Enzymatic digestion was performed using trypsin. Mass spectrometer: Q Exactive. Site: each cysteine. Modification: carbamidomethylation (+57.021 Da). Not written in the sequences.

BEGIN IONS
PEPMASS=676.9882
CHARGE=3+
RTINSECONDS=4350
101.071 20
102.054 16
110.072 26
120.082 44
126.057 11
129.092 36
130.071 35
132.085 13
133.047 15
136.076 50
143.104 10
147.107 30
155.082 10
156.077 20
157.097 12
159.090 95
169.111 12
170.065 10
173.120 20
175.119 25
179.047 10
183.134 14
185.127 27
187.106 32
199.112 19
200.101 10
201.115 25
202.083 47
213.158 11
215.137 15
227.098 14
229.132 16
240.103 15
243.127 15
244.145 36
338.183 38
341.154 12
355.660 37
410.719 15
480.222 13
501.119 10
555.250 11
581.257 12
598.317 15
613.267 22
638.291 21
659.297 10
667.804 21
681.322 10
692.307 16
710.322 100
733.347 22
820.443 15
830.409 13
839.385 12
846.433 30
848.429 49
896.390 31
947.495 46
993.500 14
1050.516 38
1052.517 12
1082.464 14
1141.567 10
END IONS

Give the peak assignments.
156.08 y1
341.15 y3
613.27 y6
710.32 y7
355.66 y7^2+
896.39 y9
1082.46 y10
480.22 b4
581.26 b5
638.29 b6
848.43 b8
947.50 b9
692.31 y7-18
830.41 b8-18
187.11 a2
555.25 internal PGTNGQ
101.07 imm(Q)
102.05 imm(E)
110.07 imm(H)
159.09 imm(W)

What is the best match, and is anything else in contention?
VDHQTGPIVWGEPGTNGQH [0.99]